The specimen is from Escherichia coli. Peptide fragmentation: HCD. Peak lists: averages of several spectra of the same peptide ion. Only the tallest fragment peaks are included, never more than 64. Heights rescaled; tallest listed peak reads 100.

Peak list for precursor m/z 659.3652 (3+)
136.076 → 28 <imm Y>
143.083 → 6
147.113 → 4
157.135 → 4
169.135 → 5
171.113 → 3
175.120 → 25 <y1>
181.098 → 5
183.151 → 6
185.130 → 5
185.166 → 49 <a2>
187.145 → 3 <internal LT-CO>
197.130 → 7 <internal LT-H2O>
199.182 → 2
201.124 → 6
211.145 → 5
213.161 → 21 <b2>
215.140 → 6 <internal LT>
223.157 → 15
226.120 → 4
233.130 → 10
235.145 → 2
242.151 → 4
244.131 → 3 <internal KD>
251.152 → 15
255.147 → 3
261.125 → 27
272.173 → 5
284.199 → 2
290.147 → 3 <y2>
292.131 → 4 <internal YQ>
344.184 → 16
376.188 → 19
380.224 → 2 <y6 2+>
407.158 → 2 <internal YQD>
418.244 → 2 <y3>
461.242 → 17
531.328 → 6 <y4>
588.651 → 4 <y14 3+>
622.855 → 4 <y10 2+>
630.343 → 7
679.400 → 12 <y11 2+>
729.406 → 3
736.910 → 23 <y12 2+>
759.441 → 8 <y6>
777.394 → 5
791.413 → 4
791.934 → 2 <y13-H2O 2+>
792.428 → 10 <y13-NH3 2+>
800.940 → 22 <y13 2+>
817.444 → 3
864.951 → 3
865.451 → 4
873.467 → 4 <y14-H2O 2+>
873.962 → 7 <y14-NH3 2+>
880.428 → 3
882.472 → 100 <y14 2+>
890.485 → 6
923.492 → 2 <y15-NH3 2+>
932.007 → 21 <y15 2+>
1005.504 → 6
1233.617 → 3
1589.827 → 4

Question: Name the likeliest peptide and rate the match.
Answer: IVYQDLTRLDVEIKDR (99%)